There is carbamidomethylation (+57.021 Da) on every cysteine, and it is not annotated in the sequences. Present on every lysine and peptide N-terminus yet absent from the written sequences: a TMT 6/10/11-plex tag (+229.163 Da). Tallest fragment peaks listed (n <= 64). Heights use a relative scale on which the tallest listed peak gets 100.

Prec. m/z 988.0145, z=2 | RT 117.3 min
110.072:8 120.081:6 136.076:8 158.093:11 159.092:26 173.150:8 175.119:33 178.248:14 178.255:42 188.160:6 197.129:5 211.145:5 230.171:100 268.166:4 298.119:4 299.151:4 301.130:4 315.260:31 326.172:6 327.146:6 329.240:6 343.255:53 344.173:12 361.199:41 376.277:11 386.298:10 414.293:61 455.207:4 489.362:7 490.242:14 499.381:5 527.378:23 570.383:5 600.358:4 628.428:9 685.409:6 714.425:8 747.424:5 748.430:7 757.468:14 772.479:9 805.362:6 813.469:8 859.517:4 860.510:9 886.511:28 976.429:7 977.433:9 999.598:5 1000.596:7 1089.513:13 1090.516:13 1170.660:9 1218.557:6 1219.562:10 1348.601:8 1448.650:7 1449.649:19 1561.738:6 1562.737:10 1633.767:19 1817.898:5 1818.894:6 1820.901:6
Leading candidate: LAITEELGNWEEWR
Conf.: 0.99
PTMs: only the fixed ones; Monoisotopic mass: 1974.0050 Da; Bond coverage: 11 of 13; Source protein: Iron-sulfur cluster binding protein (Dhaf_3260, B8G1M6); Protein's organism: Desulfitobacterium hafniense; Observed mass: 1974.014 Da
Peak identities: y(1) 175.119 | y(2) 361.199 | y(3) 490.242 | y(5) 805.362 | y(7) 976.429 | y(8) 1089.513 | y(9) 1218.557 | y(11) 1448.650 | y(12) 1561.738 | b(1) 343.255 | b(2) 414.293 | b(3) 527.378 | b(4) 628.428 | b(5) 757.468 | b(6) 886.511 | b(7) 999.598 | b(9) 1170.660 | y(1)-17 158.093 | y(2)-17 344.173 | a(1) 315.260 | a(2) 386.298 | a(3) 499.381 | internal NW 301.130 | imm W 159.092 | intact tag 230.171 | y(7) M+1 977.433 | y(8) M+1 1090.516 | y(12) M+1 1562.737

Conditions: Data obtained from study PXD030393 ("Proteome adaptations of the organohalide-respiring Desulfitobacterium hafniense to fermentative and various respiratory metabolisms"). Derived from Desulfitobacterium hafniense DCB-2. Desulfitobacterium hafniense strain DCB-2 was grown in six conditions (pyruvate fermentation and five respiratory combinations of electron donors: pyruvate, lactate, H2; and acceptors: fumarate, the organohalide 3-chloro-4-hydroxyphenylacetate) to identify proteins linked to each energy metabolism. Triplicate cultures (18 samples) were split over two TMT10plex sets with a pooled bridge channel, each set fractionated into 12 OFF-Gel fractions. Experimental condition: strain: DCB-2; material: cells; extract: OFF-Gel peptide fraction; fraction: 01. Peptides were produced with trypsin as the protease. Spectra were recorded on Orbitrap Fusion Lumos using HCD fragmentation.